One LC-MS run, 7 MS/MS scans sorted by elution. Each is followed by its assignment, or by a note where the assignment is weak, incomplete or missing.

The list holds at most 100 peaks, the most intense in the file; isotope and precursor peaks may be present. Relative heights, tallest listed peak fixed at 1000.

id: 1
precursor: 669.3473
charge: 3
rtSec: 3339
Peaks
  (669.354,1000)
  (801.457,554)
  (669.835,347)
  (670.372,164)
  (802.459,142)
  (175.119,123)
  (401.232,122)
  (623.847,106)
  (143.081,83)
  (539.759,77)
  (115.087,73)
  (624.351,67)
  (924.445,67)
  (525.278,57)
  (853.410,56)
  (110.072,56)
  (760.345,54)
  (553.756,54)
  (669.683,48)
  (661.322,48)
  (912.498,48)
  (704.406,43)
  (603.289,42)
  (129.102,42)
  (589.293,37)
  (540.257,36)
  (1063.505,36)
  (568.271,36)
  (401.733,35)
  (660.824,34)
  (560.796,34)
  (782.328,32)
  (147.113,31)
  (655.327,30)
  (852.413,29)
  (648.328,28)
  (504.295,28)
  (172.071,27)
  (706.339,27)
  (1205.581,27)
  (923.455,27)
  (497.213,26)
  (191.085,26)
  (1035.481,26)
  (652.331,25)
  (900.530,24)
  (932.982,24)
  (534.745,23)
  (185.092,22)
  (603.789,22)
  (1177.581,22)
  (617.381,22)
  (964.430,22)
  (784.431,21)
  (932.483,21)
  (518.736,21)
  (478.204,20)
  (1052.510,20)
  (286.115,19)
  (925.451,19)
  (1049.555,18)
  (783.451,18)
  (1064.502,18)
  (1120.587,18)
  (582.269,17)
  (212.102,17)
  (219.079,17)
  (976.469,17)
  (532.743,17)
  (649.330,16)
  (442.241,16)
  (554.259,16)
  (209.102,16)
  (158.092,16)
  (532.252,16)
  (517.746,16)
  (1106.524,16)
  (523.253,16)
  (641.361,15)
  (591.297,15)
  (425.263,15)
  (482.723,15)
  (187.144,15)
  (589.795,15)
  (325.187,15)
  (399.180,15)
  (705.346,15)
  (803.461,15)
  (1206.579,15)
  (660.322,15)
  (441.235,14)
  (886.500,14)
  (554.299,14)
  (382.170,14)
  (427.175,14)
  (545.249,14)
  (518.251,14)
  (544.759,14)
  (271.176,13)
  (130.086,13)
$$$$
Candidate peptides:
  AASGTKEDPNLVPSISNKR and a sodium ion in place of a proton (+21.982 Da), position not fixed by the fragments, probability 90%
Fragment ions:
175.119 y1
504.295 y4
617.381 y5
704.406 y6
801.457 y7
401.232 y7²⁺
900.530 y8
932.483 y17²⁺
143.081 b2
782.328 b8
497.213 b10²⁺
1106.524 b11
553.756 b11²⁺
1205.581 b12
603.289 b12²⁺
852.413 b17²⁺
158.092 y1-NH3
783.451 y7-H2O
784.431 y7-NH3
212.102 b3-H2O
544.759 b11-H2O²⁺
545.249 b11-NH3²⁺
115.087 a2
1177.581 a12
185.092 int(PS)
325.187 int(PNL)
401.733 y7²⁺ isotope
554.259 b11²⁺ isotope
603.789 b12²⁺ isotope
802.459 y7 isotope
803.461 y7 2nd isotope
932.982 y17²⁺ isotope
1206.579 b12 isotope

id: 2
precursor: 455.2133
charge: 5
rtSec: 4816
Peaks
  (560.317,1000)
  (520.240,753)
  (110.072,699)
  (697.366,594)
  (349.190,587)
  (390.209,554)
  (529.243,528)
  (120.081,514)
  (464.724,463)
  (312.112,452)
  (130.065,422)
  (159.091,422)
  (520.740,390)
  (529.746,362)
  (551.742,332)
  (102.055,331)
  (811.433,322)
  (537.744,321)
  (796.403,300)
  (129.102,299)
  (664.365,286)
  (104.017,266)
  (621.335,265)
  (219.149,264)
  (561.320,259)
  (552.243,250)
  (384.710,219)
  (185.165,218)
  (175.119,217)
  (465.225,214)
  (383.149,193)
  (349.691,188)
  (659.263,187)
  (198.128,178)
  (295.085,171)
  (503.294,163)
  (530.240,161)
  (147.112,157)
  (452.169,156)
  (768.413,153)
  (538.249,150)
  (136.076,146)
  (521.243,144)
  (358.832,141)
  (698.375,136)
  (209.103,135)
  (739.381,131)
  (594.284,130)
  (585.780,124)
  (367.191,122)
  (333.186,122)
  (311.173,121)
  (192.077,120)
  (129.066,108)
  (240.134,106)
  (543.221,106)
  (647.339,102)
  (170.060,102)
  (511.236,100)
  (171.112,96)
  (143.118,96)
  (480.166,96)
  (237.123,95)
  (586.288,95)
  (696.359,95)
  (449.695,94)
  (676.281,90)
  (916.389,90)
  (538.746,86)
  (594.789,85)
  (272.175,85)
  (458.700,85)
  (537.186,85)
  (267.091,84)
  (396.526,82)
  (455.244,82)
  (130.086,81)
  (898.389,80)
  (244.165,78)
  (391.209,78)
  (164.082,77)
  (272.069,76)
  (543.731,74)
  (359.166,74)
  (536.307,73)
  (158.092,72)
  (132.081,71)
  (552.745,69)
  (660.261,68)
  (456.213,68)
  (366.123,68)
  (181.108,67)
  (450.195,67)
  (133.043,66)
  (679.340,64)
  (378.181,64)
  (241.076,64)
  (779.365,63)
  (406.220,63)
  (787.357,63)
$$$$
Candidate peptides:
  C[Propionamide]HAFEKEWIEC[Carbamidomethyl]AHGIGGTR, probability 70%
Fragment ions:
175.119 y1
333.186 y3
390.209 y4
503.294 y5
560.317 y6
697.366 y7
349.190 y7²⁺
768.413 y8
384.710 y8²⁺
464.724 y9²⁺
529.243 y10²⁺
585.780 y11²⁺
312.112 b2
383.149 b3
192.077 b3²⁺
659.263 b5
787.357 b6
916.389 b7
458.700 b7²⁺
551.742 b8²⁺
158.092 y1-NH3
520.240 y10-H2O²⁺
898.389 b7-H2O
449.695 b7-H2O²⁺
543.221 b8-NH3²⁺
143.118 int(GI-CO)
171.112 int(GI)
181.108 int(HA-CO)
209.103 int(HA)
102.055 imm(E)
110.072 imm(H)
120.081 imm(F)
133.043 imm(C(cam))
159.091 imm(W)
349.691 y7²⁺ isotope
391.209 y4 isotope
450.195 b7-H2O²⁺ isotope
465.225 y9²⁺ isotope
520.740 y10-H2O²⁺ isotope
521.243 y10-H2O²⁺ 2nd isotope
529.746 y10²⁺ isotope
552.243 b8²⁺ isotope
552.745 b8²⁺ 2nd isotope
561.320 y6 isotope
660.261 b5 isotope
698.375 y7 isotope

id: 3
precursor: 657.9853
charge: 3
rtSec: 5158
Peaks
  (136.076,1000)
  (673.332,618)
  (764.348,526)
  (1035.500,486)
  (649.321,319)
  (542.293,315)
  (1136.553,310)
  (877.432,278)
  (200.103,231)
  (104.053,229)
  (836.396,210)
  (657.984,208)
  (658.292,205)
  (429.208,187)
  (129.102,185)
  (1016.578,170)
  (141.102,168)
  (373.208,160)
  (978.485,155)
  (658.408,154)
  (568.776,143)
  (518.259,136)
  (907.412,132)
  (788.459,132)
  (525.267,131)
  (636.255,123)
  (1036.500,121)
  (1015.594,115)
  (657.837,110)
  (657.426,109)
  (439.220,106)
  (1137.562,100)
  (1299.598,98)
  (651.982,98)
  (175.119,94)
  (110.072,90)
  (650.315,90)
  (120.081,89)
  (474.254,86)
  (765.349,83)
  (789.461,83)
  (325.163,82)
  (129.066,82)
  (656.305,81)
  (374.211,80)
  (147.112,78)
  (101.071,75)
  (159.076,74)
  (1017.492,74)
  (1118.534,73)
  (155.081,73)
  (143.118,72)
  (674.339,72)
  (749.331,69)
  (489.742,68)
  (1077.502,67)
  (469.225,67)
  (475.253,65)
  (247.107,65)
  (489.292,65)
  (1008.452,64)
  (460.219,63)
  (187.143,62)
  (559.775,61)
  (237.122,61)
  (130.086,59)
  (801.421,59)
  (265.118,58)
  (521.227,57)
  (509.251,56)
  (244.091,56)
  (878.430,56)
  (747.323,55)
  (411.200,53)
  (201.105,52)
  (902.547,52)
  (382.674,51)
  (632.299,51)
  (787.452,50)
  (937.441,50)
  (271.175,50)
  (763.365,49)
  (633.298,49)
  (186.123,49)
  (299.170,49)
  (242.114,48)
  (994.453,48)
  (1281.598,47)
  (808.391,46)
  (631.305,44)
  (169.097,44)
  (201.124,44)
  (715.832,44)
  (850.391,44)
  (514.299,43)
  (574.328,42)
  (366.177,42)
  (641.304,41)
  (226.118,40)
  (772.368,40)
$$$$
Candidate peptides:
  K[Carbamidomethyl]GADIMYTGTLDC[Carbamidomethyl]WRK, probability 35%
  [Carbamidomethyl]-KGADIMYTGTLDC[Carbamidomethyl]WRK, probability 35%
The fragments leave the site open.
Fragment ions, assuming the first:
147.112 y1
489.292 y3
649.321 y4
325.163 y4²⁺
764.348 y5
382.674 y5²⁺
877.432 y6
439.220 y6²⁺
978.485 y7
489.742 y7²⁺
1035.500 y8
518.259 y8²⁺
1136.553 y9
568.776 y9²⁺
1299.598 y10
650.315 y10²⁺
715.832 y11²⁺
772.368 y12²⁺
429.208 b4
542.293 b5
673.332 b6
836.396 b7
937.441 b8
469.225 b8²⁺
994.453 b9
129.102 y1-H2O
130.086 y1-NH3
632.299 y4-NH3
747.323 y5-NH3
1017.492 y8-H2O
509.251 y8-H2O²⁺
1118.534 y9-H2O
559.775 y9-H2O²⁺
1281.598 y10-H2O
641.304 y10-H2O²⁺
763.365 y12-H2O²⁺
226.118 b2-NH3
411.200 b4-H2O
525.267 b5-NH3
656.305 b6-NH3
460.219 b8-H2O²⁺
1077.502 b10-H2O
514.299 a5
651.982 p-H2O³⁺
657.984 p³⁺
101.071 int(GA-CO)
129.066 int(GA)
159.076 int(TG)
237.122 int(YT-CO)
244.091 int(GAD)
247.107 int(YT-H2O)
265.118 int(YT)
373.208 int(TGTL)
104.053 imm(M)
136.076 imm(Y)
374.211 int(TGTL) isotope
674.339 b6 isotope
765.349 y5 isotope
878.430 y6 isotope
1036.500 y8 isotope
1137.562 y9 isotope

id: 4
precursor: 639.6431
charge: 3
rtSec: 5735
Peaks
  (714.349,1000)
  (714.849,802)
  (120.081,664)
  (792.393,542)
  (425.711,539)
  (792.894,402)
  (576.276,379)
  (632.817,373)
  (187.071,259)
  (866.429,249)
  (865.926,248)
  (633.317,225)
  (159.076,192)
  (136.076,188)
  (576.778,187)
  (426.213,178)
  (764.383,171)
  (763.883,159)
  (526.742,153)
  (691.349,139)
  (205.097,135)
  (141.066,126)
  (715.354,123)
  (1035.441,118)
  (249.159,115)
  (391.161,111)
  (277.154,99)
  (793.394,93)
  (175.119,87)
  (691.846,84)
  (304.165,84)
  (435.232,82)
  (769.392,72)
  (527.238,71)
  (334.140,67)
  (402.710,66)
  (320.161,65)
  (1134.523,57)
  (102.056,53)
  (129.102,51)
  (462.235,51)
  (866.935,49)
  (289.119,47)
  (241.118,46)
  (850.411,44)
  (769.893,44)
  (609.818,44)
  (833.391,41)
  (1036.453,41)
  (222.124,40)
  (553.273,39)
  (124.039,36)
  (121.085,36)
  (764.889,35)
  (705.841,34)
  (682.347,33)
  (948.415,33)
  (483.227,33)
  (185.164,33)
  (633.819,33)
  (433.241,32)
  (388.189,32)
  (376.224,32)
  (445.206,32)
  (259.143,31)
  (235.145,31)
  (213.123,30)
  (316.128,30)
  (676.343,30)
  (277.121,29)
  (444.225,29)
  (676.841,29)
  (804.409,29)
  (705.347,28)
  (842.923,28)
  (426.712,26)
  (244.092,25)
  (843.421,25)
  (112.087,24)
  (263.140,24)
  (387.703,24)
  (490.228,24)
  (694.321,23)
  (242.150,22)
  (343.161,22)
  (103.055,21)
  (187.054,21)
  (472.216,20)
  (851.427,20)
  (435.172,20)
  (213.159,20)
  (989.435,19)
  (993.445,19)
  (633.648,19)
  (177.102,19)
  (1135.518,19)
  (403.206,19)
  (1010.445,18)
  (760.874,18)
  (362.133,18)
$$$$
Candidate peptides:
  GEFGVYLVSDGS[Formyl]SRPYR, probability 45%
  GEFGVYLVSDGSS[Formyl]RPYR, probability 45%
The fragments leave the site open.
Protein's organism: Mus musculus
Fragment ions, assuming the first:
175.119 y1
435.232 y3
850.411 y7
425.711 y7²⁺
483.227 y8²⁺
526.742 y9²⁺
576.276 y10²⁺
632.817 y11²⁺
714.349 y12²⁺
763.883 y13²⁺
792.393 y14²⁺
865.926 y15²⁺
187.071 b2
334.140 b3
391.161 b4
490.228 b5
833.391 y7-NH3
948.415 y8-NH3
1035.441 y9-NH3
1134.523 y10-NH3
705.347 y12-H2O²⁺
705.841 y12-NH3²⁺
316.128 b3-H2O
472.216 b5-H2O
159.076 a2
462.235 a5
177.102 int(FG-CO)
185.164 int(LV-CO)
205.097 int(FG)
213.159 int(LV)
235.145 int(VY-CO)
249.159 int(YL-CO)
263.140 int(VY)
277.121 int(EF)
277.154 int(YL)
304.165 int(FGV)
320.161 int(GVY)
376.224 int(VYL)
433.241 int(GVYL)
102.056 imm(E)
112.087 imm(R-NH3)
120.081 imm(F)
136.076 imm(Y)
121.085 imm(F) isotope
426.213 y7²⁺ isotope
426.712 y7²⁺ 2nd isotope
527.238 y9²⁺ isotope
576.778 y10²⁺ isotope
633.317 y11²⁺ isotope
633.819 y11²⁺ 2nd isotope
714.849 y12²⁺ isotope
715.354 y12²⁺ 2nd isotope
764.383 y13²⁺ isotope
764.889 y13²⁺ 2nd isotope
792.894 y14²⁺ isotope
793.394 y14²⁺ 2nd isotope
866.429 y15²⁺ isotope
866.935 y15²⁺ 2nd isotope
1036.453 y9-NH3 isotope
1135.518 y10-NH3 isotope

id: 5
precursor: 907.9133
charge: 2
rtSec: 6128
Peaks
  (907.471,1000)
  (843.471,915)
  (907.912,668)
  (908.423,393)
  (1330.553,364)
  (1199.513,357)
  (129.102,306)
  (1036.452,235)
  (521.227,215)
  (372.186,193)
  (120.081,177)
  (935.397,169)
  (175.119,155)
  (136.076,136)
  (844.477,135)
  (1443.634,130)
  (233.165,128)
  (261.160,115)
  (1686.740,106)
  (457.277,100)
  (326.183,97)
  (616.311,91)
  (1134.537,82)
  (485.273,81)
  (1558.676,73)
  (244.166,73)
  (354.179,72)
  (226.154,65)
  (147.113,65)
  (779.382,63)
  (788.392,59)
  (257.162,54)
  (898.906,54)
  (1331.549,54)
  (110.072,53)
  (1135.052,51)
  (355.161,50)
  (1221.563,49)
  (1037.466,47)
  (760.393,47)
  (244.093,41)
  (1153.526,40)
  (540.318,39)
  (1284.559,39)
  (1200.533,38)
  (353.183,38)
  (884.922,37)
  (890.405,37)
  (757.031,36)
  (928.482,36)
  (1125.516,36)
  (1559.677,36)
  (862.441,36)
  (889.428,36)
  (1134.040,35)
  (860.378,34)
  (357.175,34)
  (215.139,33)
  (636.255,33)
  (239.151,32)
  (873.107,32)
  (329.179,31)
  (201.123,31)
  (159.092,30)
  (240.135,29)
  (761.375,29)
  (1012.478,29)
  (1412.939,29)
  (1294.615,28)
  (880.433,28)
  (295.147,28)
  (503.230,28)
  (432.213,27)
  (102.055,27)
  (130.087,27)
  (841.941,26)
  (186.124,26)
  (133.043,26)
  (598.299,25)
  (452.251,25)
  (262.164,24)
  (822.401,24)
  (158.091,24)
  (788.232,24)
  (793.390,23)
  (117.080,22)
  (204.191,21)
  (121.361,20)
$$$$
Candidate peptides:
  KGADIMYTGT[Formyl]LDC[Carbamidomethyl]WR, probability 85%
Theoretical neutral mass: 1813.8127 Da
Mass error: -0.4 ppm
Protein's organism: Mus musculus
Order not fixed by the main ion series: G9-L11, C13-W14
Fragment ions:
175.119 y1
521.227 y3
636.255 y4
935.397 y7
1036.452 y8
1199.513 y9
1330.553 y10
1443.634 y11
1558.676 y12
1686.740 y14
186.124 b2
257.162 b3
372.186 b4
485.273 b5
616.311 b6
779.382 b7
880.433 b8
1294.615 b12
158.091 y1-NH3
860.378 y6-H2O
239.151 b3-H2O
240.135 b3-NH3
354.179 b4-H2O
355.161 b4-NH3
598.299 b6-H2O
761.375 b7-H2O
457.277 a5
898.906 p-H2O²⁺
907.912 p²⁺
244.093 int(GAD)
357.175 int(GADI)
133.043 imm(C(cam))
136.076 imm(Y)
159.092 imm(W)
1331.549 y10 isotope
1559.677 y12 isotope

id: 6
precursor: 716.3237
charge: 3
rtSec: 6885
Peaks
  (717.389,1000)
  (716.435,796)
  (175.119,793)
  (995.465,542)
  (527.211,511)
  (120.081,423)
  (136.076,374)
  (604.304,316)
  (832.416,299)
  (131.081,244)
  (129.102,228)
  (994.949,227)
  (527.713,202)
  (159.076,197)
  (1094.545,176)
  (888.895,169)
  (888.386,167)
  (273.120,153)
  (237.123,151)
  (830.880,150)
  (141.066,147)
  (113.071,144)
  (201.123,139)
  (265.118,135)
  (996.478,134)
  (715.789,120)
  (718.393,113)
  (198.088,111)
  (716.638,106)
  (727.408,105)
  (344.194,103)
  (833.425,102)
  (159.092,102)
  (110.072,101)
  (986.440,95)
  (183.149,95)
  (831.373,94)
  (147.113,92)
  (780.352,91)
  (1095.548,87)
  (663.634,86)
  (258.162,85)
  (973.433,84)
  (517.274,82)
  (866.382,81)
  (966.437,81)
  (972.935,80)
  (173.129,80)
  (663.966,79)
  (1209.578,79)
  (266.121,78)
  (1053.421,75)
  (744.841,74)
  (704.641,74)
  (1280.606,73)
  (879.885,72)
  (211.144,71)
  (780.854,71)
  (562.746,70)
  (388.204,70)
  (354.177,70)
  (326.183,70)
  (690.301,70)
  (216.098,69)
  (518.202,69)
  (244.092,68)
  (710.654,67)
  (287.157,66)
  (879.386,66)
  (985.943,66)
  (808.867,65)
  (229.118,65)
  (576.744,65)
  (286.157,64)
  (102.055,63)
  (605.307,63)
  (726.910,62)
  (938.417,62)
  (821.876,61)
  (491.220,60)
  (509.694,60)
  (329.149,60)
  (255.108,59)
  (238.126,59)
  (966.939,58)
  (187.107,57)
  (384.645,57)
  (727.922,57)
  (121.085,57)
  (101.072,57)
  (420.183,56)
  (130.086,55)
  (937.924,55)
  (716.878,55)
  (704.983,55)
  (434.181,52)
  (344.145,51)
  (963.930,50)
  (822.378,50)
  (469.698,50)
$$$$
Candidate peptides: unidentified

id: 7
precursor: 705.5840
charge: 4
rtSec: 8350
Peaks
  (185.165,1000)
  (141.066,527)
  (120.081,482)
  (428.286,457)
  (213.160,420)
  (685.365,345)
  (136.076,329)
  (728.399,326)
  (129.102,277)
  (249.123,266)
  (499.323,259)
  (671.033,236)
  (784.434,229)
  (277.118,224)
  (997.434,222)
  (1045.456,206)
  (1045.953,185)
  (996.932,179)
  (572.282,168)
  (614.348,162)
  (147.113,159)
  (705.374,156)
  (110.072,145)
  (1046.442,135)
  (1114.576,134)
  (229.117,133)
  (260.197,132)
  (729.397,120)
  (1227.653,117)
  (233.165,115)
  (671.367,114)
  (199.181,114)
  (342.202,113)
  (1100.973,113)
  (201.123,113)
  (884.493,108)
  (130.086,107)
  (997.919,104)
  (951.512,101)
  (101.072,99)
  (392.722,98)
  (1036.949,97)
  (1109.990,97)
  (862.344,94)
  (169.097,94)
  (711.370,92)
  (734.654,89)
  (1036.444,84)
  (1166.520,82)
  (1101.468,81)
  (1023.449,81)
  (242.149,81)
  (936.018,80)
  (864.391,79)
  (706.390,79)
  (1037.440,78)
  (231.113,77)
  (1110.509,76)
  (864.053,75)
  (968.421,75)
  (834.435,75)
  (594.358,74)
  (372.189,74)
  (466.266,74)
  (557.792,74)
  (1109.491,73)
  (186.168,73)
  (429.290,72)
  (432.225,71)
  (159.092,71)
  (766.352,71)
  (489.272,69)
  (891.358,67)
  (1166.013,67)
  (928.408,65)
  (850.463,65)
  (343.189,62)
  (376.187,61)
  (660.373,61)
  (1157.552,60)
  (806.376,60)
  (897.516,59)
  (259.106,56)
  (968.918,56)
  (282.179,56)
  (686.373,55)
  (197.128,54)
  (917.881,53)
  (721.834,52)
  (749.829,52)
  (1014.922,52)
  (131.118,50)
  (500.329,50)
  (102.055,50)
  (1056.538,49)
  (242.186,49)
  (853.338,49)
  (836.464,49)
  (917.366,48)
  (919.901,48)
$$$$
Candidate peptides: unidentified

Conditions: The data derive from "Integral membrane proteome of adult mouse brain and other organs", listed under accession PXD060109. The sample under study is from Mus musculus. The sample: genotype: wild type; material: heart; extract: integral membrane fraction (carbonate-extracted); time: adult. The digestion used trypsin.